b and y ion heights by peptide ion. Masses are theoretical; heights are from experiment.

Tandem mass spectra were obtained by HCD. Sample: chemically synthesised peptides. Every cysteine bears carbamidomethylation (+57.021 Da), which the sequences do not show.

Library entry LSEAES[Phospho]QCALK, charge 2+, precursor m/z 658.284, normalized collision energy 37
147.11 97 y1
201.12 66 b2
260.20 50 y2
330.17 18 b3
331.23 43 y3
491.26 100 y4
619.32 35 y5
786.32 42 y6
986.40 17 y8

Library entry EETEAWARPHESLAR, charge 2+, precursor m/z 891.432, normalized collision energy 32
175.12 66 y1
246.16 6 y2
259.09 14 b2
360.14 7 b3
446.27 60 y4
483.27 6 y8++
489.18 5 b4
518.79 7 y9++
560.22 15 b5
575.31 10 y5
611.83 9 y10++
647.34 69 y11++
668.80 5 b11++
711.87 4 y12++
712.32 16 b12++
746.30 4 b6
762.39 64 y13++
768.86 4 b13++
804.38 6 b14++
809.43 100 y7
817.34 6 b7
826.91 35 y14++
973.44 35 b8
1207.55 8 b10
1336.59 22 b11
1423.62 4 b12
1536.71 4 b13
1607.74 21 b14

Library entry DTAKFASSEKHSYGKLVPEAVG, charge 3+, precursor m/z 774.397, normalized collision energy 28
175.11 22 y2
217.08 8 b2
246.14 4 y3
288.12 2 b3
416.21 7 b4
472.24 73 y5
563.28 16 b5
571.31 5 y6
601.79 13 b11++
628.84 22 y12++
634.32 12 b6
645.31 11 b12++
692.88 5 y13++
721.35 5 b7
726.84 5 b13++
819.40 14 b15++
844.44 5 y16++
875.94 18 b16++
879.95 13 y17++
925.48 100 b17++
937.43 8 b9
953.49 19 y18++
1017.54 8 y19++
1032.57 5 y10
1038.52 11 b19++
1065.52 12 b10
1074.04 27 b20++
1119.60 8 y11

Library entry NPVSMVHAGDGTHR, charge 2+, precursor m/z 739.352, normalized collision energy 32
175.12 15 y1
212.10 21 b2
311.17 30 b3
312.18 6 y2
398.20 14 b4
425.70 13 y8++
470.25 41 y4
475.23 3 y9++
529.24 9 b5
540.75 4 y10++
584.27 20 y11++
585.27 5 y5
628.31 11 b6
633.80 9 y12++
642.30 27 y6
682.33 31 y13++
713.33 49 y7
765.37 8 b7
836.41 6 b8
850.39 100 y8
893.43 2 b9
949.46 43 y9
1008.46 4 b10
1080.50 27 y10
1167.53 82 y11
1266.60 14 y12
1303.58 2 b13

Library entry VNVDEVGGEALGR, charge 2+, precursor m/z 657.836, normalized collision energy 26
175.12 3 y1
214.12 100 b2
232.14 14 y2
313.19 18 b3
345.22 6 y3
416.26 9 y4
428.21 10 b4
545.30 3 y5
551.28 3 y11++
557.26 15 b5
602.33 12 y6
608.30 2 y12++
656.33 6 b6
659.35 65 y7
713.35 1 b7
758.42 23 y8
887.46 11 y9
1002.49 27 y10
1101.55 16 y11
1215.60 2 y12

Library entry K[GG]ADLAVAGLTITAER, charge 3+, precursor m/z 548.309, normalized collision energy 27
175.12 7 y1
295.17 2 y5++
304.16 5 y2
307.17 1 b5++
314.18 3 b2
345.69 5 y6++
356.70 8 b6++
375.20 21 y3
392.22 12 b7++
402.23 2 y7++
420.73 14 b8++
466.26 1 y9++
476.25 82 y4
515.80 22 y10++
527.80 19 b10++
542.29 29 b4
589.33 68 y5
607.86 6 y12++
613.33 51 b5
634.86 14 b12++
690.38 100 y6
700.89 8 y14++
712.40 56 b6
783.44 20 b7
803.46 10 y7
840.46 63 b8
860.48 33 y8
931.52 14 y9
953.54 11 b9
1030.59 23 y10
1054.59 4 b10

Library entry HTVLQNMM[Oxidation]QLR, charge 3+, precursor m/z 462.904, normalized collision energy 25
175.12 27 y1
208.63 1 y3++
226.14 3 b4++
239.11 20 b2
282.15 6 y4++
288.20 20 y2
290.17 13 b5++
338.18 40 b3
347.19 12 b6++
347.67 23 y5++
404.69 10 y6++
412.71 6 b7++
416.26 68 y3
451.27 61 b4
486.23 3 b8++
563.30 100 y4
579.32 39 b5
693.37 65 b6
694.34 32 y5
808.38 34 y6
824.41 6 b7
936.44 1 y7
971.44 2 b8
1099.50 1 b9

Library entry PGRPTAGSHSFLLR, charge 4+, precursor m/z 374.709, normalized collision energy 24
175.12 15 y1
274.68 2 y4++
287.82 31 b9+++
288.20 17 y2
290.66 3 b6++
316.83 22 b10+++
318.20 2 y5++
319.17 3 b7++
362.69 7 b8++
365.85 3 b11+++
386.73 6 y6++
395.88 2 y11+++
401.29 53 y3
430.24 3 y7++
431.22 16 b9++
447.92 3 y12+++
458.75 4 y8++
466.92 100 y13+++
474.74 10 b10++
494.27 6 y9++
544.80 2 y10++
548.27 3 b11++
548.36 49 y4
593.32 3 y11++
604.81 2 b12++
635.39 50 y5
637.34 5 b7
724.37 13 b8

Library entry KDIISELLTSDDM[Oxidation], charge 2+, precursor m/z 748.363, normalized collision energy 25
166.05 44 y1
244.13 10 b2
281.08 45 y2
357.21 14 b3
396.11 28 y3
470.30 47 b4
483.14 67 y4
557.33 15 b5
584.19 100 y5
665.84 8 b12++
686.37 28 b6
697.27 59 y6
799.46 57 b7
810.35 22 y7
912.54 96 b8
939.40 7 y8
1013.59 52 b9
1026.43 26 y9
1100.62 12 b10
1215.65 19 b11
1330.67 17 b12

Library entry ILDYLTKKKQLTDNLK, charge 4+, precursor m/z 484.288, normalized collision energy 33
147.11 86 y1
227.18 25 b2
260.20 21 y2
342.20 8 b3
374.24 22 y3
411.25 3 b10+++
477.30 13 y12+++
480.28 12 y8++
489.27 10 y4
531.65 58 y13+++
544.33 16 y9++
569.99 83 y14+++
590.31 29 y5
607.69 100 y15+++
608.37 60 y10++
658.90 90 y11++
703.40 21 y6
715.44 62 y12++
796.97 40 y13++
831.46 9 y7
837.97 6 b14++
854.49 39 y14++
959.55 12 y8
1087.65 6 y9

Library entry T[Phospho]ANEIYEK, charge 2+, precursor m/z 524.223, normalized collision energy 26
147.11 70 y1
276.16 29 y2
433.72 18 y7++
439.22 56 y3
552.30 44 y4
681.35 89 y5
795.39 100 y6
866.43 73 y7
901.33 17 b7

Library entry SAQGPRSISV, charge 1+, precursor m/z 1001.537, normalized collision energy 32
205.12 9 y2
287.14 9 b3
344.16 15 b4
597.31 100 b6
658.39 45 y6
684.34 43 b7
715.41 45 y7
797.43 18 b8
843.47 13 y8
884.46 43 b9

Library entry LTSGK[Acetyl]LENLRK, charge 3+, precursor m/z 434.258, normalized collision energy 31
147.11 5 y1
215.14 16 b2
303.21 9 y2
386.74 5 y6++
416.30 10 y3
471.79 26 y7++
500.30 38 y8++
529.30 2 b5
530.34 33 y4
543.82 80 y9++
594.34 41 y10++
659.38 74 y5
772.47 100 y6
942.57 9 y7
999.59 18 y8
1086.63 4 y9